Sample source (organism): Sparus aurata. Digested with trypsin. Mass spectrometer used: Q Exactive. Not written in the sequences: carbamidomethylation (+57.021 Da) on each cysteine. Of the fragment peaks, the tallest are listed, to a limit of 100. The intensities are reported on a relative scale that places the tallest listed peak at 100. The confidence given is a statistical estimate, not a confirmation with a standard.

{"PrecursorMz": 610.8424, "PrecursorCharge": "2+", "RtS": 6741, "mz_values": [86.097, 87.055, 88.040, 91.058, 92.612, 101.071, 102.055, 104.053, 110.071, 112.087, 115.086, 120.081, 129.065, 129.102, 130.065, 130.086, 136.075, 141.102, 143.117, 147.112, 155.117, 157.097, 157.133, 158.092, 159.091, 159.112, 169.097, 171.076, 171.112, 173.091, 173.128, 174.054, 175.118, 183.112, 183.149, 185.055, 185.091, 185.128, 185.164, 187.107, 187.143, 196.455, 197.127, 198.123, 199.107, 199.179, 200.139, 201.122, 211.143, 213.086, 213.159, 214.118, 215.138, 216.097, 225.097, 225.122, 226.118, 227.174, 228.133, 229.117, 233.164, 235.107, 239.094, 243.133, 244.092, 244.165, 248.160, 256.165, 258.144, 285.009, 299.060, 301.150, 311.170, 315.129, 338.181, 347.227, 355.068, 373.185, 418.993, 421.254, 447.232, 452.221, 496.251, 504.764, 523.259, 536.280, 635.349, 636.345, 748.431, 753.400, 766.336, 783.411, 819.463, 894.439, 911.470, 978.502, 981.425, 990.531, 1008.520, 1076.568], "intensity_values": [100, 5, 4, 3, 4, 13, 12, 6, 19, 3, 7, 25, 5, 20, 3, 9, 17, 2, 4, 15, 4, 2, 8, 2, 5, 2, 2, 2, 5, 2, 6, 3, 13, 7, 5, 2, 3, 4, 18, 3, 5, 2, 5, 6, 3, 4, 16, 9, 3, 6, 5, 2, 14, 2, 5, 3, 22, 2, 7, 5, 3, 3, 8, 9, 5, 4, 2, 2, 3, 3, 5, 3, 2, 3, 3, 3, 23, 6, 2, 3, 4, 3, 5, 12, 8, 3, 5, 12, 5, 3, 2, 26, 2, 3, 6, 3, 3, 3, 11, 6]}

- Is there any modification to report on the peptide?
  Nope.

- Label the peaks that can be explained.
  m/z 175.118: y1
m/z 523.259: y4
m/z 636.345: y5
m/z 783.411: y6
m/z 911.470: y7
m/z 1008.520: y8
m/z 504.764: y8^2
m/z 213.159: b2
m/z 158.092: y1-NH3
m/z 894.439: y7-NH3
m/z 447.232: y7-H2O^2
m/z 496.251: y8-NH3^2
m/z 185.164: a2
m/z 373.185: int. PQF
m/z 86.097: immonium L/I
m/z 87.055: immonium N
m/z 101.071: immonium Q
m/z 112.087: immonium R-NH3
m/z 120.081: immonium F

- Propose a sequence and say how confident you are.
  VLPQFIFNSR (confidence 0.99)